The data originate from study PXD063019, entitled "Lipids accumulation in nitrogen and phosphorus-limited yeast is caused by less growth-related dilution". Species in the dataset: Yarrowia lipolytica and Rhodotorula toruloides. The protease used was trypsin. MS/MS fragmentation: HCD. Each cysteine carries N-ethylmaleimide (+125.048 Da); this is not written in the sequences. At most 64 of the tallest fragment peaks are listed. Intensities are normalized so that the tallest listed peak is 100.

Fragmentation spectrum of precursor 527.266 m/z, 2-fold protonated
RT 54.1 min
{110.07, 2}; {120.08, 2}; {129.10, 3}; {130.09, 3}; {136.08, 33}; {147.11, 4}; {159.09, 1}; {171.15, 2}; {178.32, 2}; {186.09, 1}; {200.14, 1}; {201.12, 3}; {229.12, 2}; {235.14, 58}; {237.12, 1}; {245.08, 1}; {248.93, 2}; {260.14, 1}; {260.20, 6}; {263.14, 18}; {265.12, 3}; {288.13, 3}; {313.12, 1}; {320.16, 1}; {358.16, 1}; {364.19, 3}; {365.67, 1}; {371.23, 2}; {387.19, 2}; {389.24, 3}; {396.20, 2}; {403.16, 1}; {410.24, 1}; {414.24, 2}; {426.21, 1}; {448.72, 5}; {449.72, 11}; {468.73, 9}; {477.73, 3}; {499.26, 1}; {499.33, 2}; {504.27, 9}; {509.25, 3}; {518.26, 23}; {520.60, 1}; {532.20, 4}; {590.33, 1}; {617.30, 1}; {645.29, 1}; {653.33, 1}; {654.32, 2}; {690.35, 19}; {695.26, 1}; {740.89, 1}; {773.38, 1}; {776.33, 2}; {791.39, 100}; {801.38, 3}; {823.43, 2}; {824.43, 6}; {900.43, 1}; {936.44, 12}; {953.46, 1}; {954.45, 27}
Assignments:
y6 791.39
a2 235.14
immonium Y 136.08
y7 954.45
parent-H2O++ 518.26
y5 690.35
b2 263.14
y7-H2O 936.44
y4 504.27
y7-H2O++ 468.73
y2 260.20
y1 147.11
internal TWDE 532.20
y1-H2O 129.10
y1-NH3 130.09
internal YT 265.12
b3 364.19
y3 389.24
internal TW 288.13
y7++ 477.73
y6++ 396.20
y6-H2O++ 387.19
b6-H2O 776.33
y3-H2O 371.23
internal DE 245.08
internal TWD 403.16
y6-H2O 773.38
immonium W 159.09
internal YT-CO 237.12
internal DEL 358.16
internal TW-CO 260.14
Leading candidate: VYTWDELK, probability 0.99
Monoisotopic mass: 1052.5179 Da | Measured neutral mass: 1052.517 Da